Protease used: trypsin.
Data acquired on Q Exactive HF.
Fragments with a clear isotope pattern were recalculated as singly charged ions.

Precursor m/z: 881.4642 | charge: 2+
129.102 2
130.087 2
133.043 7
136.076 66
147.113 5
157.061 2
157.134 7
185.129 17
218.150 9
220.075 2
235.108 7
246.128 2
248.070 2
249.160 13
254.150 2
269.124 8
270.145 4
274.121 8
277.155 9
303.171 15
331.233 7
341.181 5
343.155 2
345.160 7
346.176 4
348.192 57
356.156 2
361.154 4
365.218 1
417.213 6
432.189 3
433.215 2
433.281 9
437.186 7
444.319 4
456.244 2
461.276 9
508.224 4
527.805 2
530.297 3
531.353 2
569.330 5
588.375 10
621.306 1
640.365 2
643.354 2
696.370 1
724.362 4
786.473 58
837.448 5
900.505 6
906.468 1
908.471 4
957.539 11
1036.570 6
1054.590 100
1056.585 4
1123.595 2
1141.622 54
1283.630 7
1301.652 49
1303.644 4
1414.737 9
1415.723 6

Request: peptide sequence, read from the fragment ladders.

Converting the precursor at m/z 881.4642 (2+) to neutral mass gives 1760.914 Da.

Series: y; read from: C-terminus; start: water plus a proton (19.018):
y1 147.113: +128.095 = K
y2 218.150: +71.037 = A
y3 331.233: +113.083 = L/I
y4 444.319: +113.086 = L/I
y5 531.353: +87.034 = S
y6 588.375: +57.022 = G
y8 786.473: +198.098 = a gap that may be P + T (this step gives no order)
y10 957.539: +171.066 = a gap that may be G + N (this step gives no order)
y11 1054.590: +97.051 = P
y12 1141.622: +87.032 = S
y13 1301.652: +160.030 = C(+57.02)
y14 1414.737: +113.085 = L/I
Intact peptide (MH+) less the final y ion: 347.18 = an unassigned stretch

The b ions, taken from the N-terminus, build up from a proton (1.007):
b2 185.129: +184.122 = a gap that may be A + L/I (this step gives no order)
b3 348.192: +163.063 = Y
b4 461.276: +113.084 = L/I
b5 621.306: +160.030 = C(+57.02)

Together the steps give [gap 184.122]YLC[Carbamidomethyl]SP[gap 171.066][gap 198.098]GSLLAK, with each open stretch written as its mass. L = Leu or Ile.

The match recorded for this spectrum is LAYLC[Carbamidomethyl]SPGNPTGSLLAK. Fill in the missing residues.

184.122: LA, 184.121 by calculation
171.066: GN, 171.064 by calculation
198.098: PT, 198.100 by calculation
Calculated mass 1760.913 Da; observed 1760.914 Da.

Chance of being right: 99%
Ion assignments:
| m/z | ion |
|---|---|
| 129.102 | y1-H2O |
| 130.087 | y1-NH3 |
| 133.043 | Imm-C(cam) |
| 136.076 | Imm-Y |
| 147.113 | y1 |
| 157.134 | a2 |
| 185.129 | b2 |
| 218.150 | y2 |
| 220.075 | internal-C[Carbamidomethyl]S-CO |
| 235.108 | internal-AY |
| 246.128 | internal-LC[Carbamidomethyl]-CO |
| 248.070 | internal-C[Carbamidomethyl]S |
| 249.160 | internal-YL-CO |
| 269.124 | internal-PGN |
| 274.121 | internal-LC[Carbamidomethyl] |
| 277.155 | internal-YL |
| 331.233 | y3 |
| 348.192 | b3 |
| 356.156 | internal-SPGN |
| 361.154 | internal-LC[Carbamidomethyl]S |
| 433.281 | a4 |
| 437.186 | internal-YLC[Carbamidomethyl] |
| 444.319 | y4 |
| 456.244 | internal-PTGSL |
| 461.276 | b4 |
| 508.224 | internal-AYLC[Carbamidomethyl] |
| 527.805 | y11++ |
| 531.353 | y5 |
| 569.330 | internal-PTGSLL |
| 588.375 | y6 |
| 621.306 | b5 |
| 786.473 | y8 |
| 957.539 | y10 |
| 1036.570 | y11-H2O |
| 1054.590 | y11 |
| 1141.622 | y12 |
| 1283.630 | y13-H2O |
| 1301.652 | y13 |
| 1414.737 | y14 |